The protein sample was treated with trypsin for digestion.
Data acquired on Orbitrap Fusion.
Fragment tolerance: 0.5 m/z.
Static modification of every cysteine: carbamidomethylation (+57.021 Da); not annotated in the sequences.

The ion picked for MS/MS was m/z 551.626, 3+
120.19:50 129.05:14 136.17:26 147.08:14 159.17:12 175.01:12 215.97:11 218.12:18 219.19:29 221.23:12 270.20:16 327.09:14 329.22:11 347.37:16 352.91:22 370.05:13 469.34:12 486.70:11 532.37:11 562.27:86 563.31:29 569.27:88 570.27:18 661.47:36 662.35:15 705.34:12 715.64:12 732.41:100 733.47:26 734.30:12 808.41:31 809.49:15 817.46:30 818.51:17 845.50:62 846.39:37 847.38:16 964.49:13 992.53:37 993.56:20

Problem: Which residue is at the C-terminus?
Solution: Lysine, symbol K.

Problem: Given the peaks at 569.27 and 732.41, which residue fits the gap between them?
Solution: Here the gap is 163.14, a match for tyrosine (Y) with its residue mass of 163.06.

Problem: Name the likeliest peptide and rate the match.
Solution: LRPSDYIFVGGTEAK, very high

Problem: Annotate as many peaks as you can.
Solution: b6 (732.41); b5 (569.27); y6 (562.27); b7 (845.50); imm. F (120.19); b7 13C (846.39); b8 (992.53); y7 (661.47); y8 (808.41); y6 13C (563.31); b6 13C (733.47); imm. Y (136.17); b8 13C (993.56); y2 (218.12); b5 13C (570.27); b2 (270.20); y8 13C (809.49); y7 13C (662.35); y1 (147.08); y1-H2O (129.05); y3-H2O (329.22)

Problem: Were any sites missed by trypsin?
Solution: No site was missed.

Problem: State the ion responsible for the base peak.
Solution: m/z 732.41 is due to b6, that is, the first 6 residues (LRPSDY), charge 1+.